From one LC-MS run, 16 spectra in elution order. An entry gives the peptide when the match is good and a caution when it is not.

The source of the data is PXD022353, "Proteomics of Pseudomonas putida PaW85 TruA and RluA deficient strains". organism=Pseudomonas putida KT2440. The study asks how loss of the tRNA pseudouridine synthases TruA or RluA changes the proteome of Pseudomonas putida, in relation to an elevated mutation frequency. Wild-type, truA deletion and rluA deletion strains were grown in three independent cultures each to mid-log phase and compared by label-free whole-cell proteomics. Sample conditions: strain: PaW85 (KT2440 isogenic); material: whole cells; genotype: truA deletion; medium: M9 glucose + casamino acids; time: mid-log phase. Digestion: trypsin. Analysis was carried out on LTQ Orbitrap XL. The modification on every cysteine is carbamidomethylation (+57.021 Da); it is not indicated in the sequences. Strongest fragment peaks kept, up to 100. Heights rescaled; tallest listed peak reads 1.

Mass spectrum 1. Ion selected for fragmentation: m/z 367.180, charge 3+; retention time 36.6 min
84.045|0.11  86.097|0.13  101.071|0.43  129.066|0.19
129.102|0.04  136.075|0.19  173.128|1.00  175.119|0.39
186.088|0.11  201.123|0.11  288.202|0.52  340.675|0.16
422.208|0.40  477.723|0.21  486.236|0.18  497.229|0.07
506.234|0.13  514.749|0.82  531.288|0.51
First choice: AGQYAYRDR
How sure: 99%
Monoisotopic mass: 1098.5207 Da
Matched peaks:
| m/z | ion |
|---|---|
| 84.045 | imm. Q-NH3 |
| 101.071 | a2 |
| 129.066 | b2 |
| 136.075 | imm. Y |
| 175.119 | y1 |
| 186.088 | GQ internal |
| 340.675 | y5++ |
| 422.208 | y6++ |
| 477.723 | y7-NH3++ |
| 486.236 | y7++ |
| 506.234 | y8-NH3++ |
| 514.749 | y8++ |

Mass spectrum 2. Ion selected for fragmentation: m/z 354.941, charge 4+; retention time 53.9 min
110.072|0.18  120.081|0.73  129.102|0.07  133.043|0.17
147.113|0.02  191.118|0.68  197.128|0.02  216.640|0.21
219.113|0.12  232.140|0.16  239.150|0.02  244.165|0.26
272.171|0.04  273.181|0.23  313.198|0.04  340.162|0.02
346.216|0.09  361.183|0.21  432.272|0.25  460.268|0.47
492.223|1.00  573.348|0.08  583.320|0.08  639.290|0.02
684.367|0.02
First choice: VRGFICTTTHPK
How sure: 99%
Monoisotopic mass: 1415.7344 Da
Matched peaks:
| m/z | ion |
|---|---|
| 110.072 | imm. H |
| 120.081 | b2-NH3++ |
| 129.102 | y1-H2O |
| 133.043 | imm. C(cam) |
| 147.113 | y1 |
| 191.118 | y3++ |
| 239.150 | b2-NH3 |
| 244.165 | y2 |
| 313.198 | b3 |
| 340.162 | TTH internal |
| 432.272 | a4 |
| 460.268 | b4 |
| 573.348 | b5 |
| 583.320 | y5 |
| 684.367 | y6 |

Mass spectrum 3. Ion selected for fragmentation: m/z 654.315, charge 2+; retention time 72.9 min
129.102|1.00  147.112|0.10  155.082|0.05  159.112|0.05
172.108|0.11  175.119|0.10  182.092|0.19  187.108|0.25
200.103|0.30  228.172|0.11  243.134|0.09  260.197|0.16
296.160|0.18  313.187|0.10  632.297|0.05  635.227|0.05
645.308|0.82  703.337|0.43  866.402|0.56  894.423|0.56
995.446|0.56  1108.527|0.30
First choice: QAIEYAQEAER
How sure: 99%
Monoisotopic mass: 1306.6153 Da
Matched peaks:
| m/z | ion |
|---|---|
| 172.108 | a2 |
| 175.119 | y1 |
| 182.092 | b2-H2O |
| 200.103 | b2 |
| 243.134 | IE internal |
| 296.160 | b3-NH3 |
| 313.187 | b3 |
| 632.297 | y5 |
| 645.308 | prec-H2O++ |
| 703.337 | y6 |
| 866.402 | y7 |
| 995.446 | y8 |
| 1108.527 | y9 |

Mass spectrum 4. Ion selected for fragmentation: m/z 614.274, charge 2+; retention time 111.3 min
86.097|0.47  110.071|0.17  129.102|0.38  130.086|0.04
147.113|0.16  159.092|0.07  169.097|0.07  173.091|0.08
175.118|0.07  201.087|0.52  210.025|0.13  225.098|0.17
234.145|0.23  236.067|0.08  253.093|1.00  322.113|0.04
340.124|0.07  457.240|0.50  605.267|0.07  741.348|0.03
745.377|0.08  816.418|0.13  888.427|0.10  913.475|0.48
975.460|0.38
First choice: DHSFYASWSK
How sure: 99%
Monoisotopic mass: 1226.5356 Da
Matched peaks:
| m/z | ion |
|---|---|
| 110.071 | imm. H |
| 129.102 | y1-H2O |
| 130.086 | y1-NH3 |
| 147.113 | y1 |
| 159.092 | imm. W |
| 225.098 | a2 |
| 234.145 | y2 |
| 253.093 | b2 |
| 322.113 | b3-H2O |
| 340.124 | b3 |
| 605.267 | prec-H2O++ |
| 741.348 | y6 |
| 888.427 | y7 |
| 975.460 | y8 |

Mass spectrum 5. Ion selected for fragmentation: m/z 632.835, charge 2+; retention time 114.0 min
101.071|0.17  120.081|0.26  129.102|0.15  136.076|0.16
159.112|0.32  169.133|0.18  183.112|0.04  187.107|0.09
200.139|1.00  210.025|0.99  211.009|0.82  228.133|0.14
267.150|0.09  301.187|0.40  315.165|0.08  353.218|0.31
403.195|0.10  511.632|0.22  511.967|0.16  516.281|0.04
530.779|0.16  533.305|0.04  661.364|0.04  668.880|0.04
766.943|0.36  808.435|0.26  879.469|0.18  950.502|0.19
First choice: SVQAAFQSAVTR
How sure: 99%
Monoisotopic mass: 1263.6571 Da
Matched peaks:
| m/z | ion |
|---|---|
| 101.071 | imm. Q |
| 120.081 | imm. F |
| 159.112 | a2 |
| 187.107 | b2 |
| 315.165 | b3 |
| 516.281 | y5-NH3 |
| 530.779 | y10-H2O++ |
| 533.305 | y5 |
| 661.364 | y6 |
| 808.435 | y7 |
| 879.469 | y8 |
| 950.502 | y9 |

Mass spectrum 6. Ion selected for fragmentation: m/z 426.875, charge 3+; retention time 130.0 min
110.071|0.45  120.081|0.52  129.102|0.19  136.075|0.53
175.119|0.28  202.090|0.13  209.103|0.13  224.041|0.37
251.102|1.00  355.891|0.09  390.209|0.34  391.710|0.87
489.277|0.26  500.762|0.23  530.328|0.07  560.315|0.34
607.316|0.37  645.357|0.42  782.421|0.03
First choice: DYFAHDELLR
How sure: 99%
Monoisotopic mass: 1277.6041 Da
Matched peaks:
| m/z | ion |
|---|---|
| 110.071 | imm. H |
| 120.081 | imm. F |
| 136.075 | imm. Y |
| 175.119 | y1 |
| 209.103 | AH internal |
| 251.102 | a2 |
| 391.710 | y6++ |
| 500.762 | y8++ |
| 530.328 | y4 |
| 645.357 | y5 |
| 782.421 | y6 |

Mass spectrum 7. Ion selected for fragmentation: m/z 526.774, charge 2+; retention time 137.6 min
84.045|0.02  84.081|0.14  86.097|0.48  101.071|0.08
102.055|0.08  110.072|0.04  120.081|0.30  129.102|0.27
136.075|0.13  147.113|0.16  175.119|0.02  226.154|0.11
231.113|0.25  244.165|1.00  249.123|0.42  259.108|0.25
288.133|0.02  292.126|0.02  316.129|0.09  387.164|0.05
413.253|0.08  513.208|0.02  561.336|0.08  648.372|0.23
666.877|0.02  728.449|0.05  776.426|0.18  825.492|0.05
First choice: EFGASGFIPK
How sure: 99%
Monoisotopic mass: 1051.5338 Da
Matched peaks:
| m/z | ion |
|---|---|
| 84.045 | imm. E-H2O |
| 84.081 | imm. K-NH3 |
| 86.097 | imm. L/I |
| 102.055 | a1 |
| 120.081 | imm. F |
| 129.102 | y1-H2O |
| 147.113 | y1 |
| 226.154 | y2-H2O |
| 244.165 | y2 |
| 249.123 | a2 |
| 259.108 | b2-H2O |
| 292.126 | SGF internal |
| 316.129 | b3-H2O |
| 387.164 | b4-H2O |
| 561.336 | y5 |
| 648.372 | y6 |
| 776.426 | y8 |

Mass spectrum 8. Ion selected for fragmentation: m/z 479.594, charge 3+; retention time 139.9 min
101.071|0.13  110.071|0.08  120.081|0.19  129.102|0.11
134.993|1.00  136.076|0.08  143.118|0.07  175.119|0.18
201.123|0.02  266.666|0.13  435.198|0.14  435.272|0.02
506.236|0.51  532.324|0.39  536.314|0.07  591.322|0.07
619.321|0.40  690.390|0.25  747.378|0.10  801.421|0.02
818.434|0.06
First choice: RYDALQASPLFR
How sure: 99%
Monoisotopic mass: 1435.7572 Da
Matched peaks:
| m/z | ion |
|---|---|
| 101.071 | imm. Q |
| 120.081 | imm. F |
| 136.076 | imm. Y |
| 175.119 | y1 |
| 266.666 | y4++ |
| 435.198 | b3 |
| 435.272 | y3 |
| 506.236 | b4 |
| 532.324 | y4 |
| 591.322 | a5 |
| 619.321 | b5 |
| 690.390 | y6 |
| 747.378 | b6 |
| 801.421 | y7-NH3 |

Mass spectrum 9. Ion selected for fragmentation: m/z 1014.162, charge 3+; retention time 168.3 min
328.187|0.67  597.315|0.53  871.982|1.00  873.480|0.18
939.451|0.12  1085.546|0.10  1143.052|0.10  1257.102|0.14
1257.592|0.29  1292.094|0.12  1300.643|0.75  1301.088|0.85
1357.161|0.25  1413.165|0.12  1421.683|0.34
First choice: VVEISNDDAWVRDTGPTFVINDHGEVR
How sure: 50%
Also possible: VVELSNDDAWVRDTGPTFVINDHGEVR (prob. 5%); something else (prob. 45%)
Matched peaks under the best match:
| m/z | ion |
|---|---|
| 328.187 | b3 |
| 597.315 | y5 |
| 1257.102 | y22++ |
| 1292.094 | y23-NH3++ |
| 1357.161 | y24++ |
| 1413.165 | y25-NH3++ |
| 1421.683 | y25++ |

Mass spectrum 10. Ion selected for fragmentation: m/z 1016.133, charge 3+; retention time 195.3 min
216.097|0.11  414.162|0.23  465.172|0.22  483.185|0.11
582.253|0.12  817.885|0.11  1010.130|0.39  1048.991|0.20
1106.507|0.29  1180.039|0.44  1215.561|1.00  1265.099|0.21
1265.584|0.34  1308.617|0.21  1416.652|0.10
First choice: QSNTSVAFDFSLDEPMYRNPEGEWVK
How sure: 90%
Monoisotopic mass: 3045.3815 Da
Matched peaks:
| m/z | ion |
|---|---|
| 216.097 | b2 |
| 414.162 | b4-NH3 |
| 817.885 | y13++ |
| 1010.130 | prec-H2O+++ |
| 1048.991 | y17++ |
| 1106.507 | y18++ |
| 1180.039 | y19++ |
| 1215.561 | y20++ |
| 1265.099 | y21++ |
| 1308.617 | y22++ |

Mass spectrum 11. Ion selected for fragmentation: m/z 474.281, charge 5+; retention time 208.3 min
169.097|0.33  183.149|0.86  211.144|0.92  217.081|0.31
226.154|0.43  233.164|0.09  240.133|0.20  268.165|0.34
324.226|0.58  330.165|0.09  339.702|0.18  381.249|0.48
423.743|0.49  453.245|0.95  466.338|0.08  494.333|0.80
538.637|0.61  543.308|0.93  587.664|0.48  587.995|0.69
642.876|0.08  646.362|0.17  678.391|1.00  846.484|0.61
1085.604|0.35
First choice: VAPLLLFSELAKPAAPAPKPSLH
How sure: 90%
Monoisotopic mass: 2366.3726 Da
Matched peaks:
| m/z | ion |
|---|---|
| 169.097 | AP internal |
| 183.149 | PL-CO internal |
| 211.144 | PL internal |
| 217.081 | SE internal |
| 226.154 | KP internal |
| 240.133 | PAA internal |
| 268.165 | b3 |
| 324.226 | PLL internal |
| 330.165 | SEL internal |
| 339.702 | y6++ |
| 381.249 | b4 |
| 423.743 | y8++ |
| 453.245 | y4 |
| 466.338 | a5 |
| 494.333 | b5 |
| 538.637 | y16+++ |
| 543.308 | y11++ |
| 587.664 | y17+++ |
| 587.995 | y17+++ iso1 |
| 642.876 | y13++ |
| 678.391 | y6 |
| 846.484 | y8 |
| 1085.604 | y11 |

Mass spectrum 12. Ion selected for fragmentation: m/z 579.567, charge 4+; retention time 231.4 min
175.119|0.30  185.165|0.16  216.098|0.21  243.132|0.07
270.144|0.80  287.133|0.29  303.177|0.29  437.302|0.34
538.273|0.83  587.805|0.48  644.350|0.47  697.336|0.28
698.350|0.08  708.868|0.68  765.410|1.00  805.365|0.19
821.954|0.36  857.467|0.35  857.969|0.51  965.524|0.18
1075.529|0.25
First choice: SSLVSQALLELVGAHLGHAEQR
How sure: 90%
Monoisotopic mass: 2314.2393 Da
Matched peaks:
| m/z | ion |
|---|---|
| 175.119 | y1 |
| 216.098 | SQ internal |
| 243.132 | LE internal |
| 270.144 | b3-H2O |
| 287.133 | SQA internal |
| 303.177 | y2 |
| 538.273 | y10++ |
| 587.805 | y11++ |
| 644.350 | y12++ |
| 697.336 | y6 |
| 708.868 | y13++ |
| 765.410 | y14++ |
| 821.954 | y15++ |
| 857.467 | y16++ |
| 857.969 | y16++ iso1 |
| 1075.529 | y10 |

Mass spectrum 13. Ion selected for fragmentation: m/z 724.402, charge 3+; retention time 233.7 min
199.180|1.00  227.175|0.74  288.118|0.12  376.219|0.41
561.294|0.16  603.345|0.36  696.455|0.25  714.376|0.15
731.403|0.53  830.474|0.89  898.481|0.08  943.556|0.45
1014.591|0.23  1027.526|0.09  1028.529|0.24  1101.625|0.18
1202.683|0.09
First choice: LLTADVGVEATSAIVQNLTQK
How sure: 99%
Monoisotopic mass: 2170.1845 Da
Matched peaks:
| m/z | ion |
|---|---|
| 199.180 | a2 |
| 227.175 | b2 |
| 288.118 | TAD internal |
| 376.219 | y3 |
| 603.345 | y5 |
| 714.376 | y6-NH3 |
| 731.403 | y6 |
| 830.474 | y7 |
| 898.481 | b9 |
| 943.556 | y8 |
| 1014.591 | y9 |
| 1101.625 | y10 |

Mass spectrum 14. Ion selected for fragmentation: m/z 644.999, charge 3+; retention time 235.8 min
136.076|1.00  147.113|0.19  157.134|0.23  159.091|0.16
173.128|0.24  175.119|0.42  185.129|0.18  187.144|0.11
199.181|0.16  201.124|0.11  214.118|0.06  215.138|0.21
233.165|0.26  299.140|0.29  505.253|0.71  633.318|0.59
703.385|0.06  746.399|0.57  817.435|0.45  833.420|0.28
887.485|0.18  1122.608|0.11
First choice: LADMQTEITLALQGCLR
How sure: 90%
Monoisotopic mass: 1931.9809 Da
Matched peaks:
| m/z | ion |
|---|---|
| 157.134 | a2 |
| 175.119 | y1 |
| 185.129 | b2 |
| 187.144 | IT-CO internal |
| 215.138 | IT internal |
| 505.253 | y4 |
| 633.318 | y5 |
| 746.399 | y6 |
| 817.435 | y7 |

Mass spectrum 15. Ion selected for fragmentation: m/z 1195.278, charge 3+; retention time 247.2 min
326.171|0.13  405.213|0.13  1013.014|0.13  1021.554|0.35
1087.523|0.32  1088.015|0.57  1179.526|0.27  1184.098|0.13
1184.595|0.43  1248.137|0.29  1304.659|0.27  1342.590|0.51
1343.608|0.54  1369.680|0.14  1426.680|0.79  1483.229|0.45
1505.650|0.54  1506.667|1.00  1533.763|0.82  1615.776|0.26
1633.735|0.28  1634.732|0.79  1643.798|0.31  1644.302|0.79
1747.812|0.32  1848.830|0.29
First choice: LAIGYTLDELQNDITGGRTPASFEPSIDYVVTK
How sure: 90%
Monoisotopic mass: 3582.8094 Da
Matched peaks:
| m/z | ion |
|---|---|
| 405.213 | AIGY internal |
| 1013.014 | y19++ |
| 1021.554 | y9 |
| 1184.098 | y22++ |
| 1248.137 | y23++ |
| 1304.659 | y24++ |
| 1426.680 | y26++ |
| 1483.229 | y27++ |
| 1533.763 | y28++ |
| 1643.798 | y30++ |
| 1644.302 | y30++ iso1 |

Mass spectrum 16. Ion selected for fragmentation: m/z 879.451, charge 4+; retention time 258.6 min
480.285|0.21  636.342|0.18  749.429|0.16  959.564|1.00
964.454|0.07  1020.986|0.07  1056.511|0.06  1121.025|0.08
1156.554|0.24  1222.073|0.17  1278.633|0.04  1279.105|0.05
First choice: TQKPDQCLGEWIDREALAEAMIPLIGQLYR
How sure: 90%
Monoisotopic mass: 3513.7748 Da
Matched peaks:
| m/z | ion |
|---|---|
| 480.285 | y8++ |
| 636.342 | y5 |
| 749.429 | y6 |
| 959.564 | y8 |
| 964.454 | b16++ |
| 1020.986 | b17++ |
| 1056.511 | b18++ |
| 1121.025 | b19++ |
| 1156.554 | b20++ |
| 1222.073 | b21++ |
| 1278.633 | b22++ |